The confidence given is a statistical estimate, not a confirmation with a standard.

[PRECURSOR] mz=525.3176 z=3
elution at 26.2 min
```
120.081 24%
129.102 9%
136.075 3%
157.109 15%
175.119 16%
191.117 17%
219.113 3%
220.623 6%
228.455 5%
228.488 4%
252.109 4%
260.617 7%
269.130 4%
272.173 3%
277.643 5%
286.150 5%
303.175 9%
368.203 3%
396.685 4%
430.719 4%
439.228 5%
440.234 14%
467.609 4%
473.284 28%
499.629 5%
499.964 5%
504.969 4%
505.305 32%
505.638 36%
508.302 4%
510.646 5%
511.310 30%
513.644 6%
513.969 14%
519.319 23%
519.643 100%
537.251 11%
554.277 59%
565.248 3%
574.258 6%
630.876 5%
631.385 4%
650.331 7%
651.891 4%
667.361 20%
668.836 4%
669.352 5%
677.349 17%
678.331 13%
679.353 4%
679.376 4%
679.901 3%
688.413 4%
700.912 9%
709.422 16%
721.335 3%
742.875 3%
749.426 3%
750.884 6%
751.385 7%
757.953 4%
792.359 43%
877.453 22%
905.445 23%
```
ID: RGPGPLTLTRPRPR
Conf.: highly likely
Molecular formula: C68H120N26O17 | Calculated mass: 1572.9325 Da | Explained intensity: 32% | Neutral mass: 1572.931 Da | Order taken from the database: G2-G4, P5-R12
Fragment assignments:
- y1-H2O, 157.109
- y1, 175.119
- y2, 272.173
- b4, 368.203
- y13³⁺, 473.284
- y4-NH3, 508.302
- internal TRPR, 511.310
- parent-H2O³⁺, 519.319
- parent-NH3³⁺, 519.643
- b12²⁺, 651.891
- y13-NH3²⁺, 700.912
- y13²⁺, 709.422
Another precursor seems to contribute: AFSRSENLINHQR, 3+, precursor 524.61. Ions: b2 219.113, y2 303.175, y3 440.234, y4 554.277, y5 667.361, b7 792.359, b8 905.445

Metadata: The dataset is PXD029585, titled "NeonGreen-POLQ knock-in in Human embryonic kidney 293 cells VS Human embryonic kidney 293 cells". Taxon: Homo sapiens. Recorded for this sample: strain: HEK-293T; material: nuclear extract; extract: mNeonGreen-Trap immunoprecipitation. The proteins were cleaved with trypsin. Recorded with HCD fragmentation (instrument: Orbitrap Exploris 480).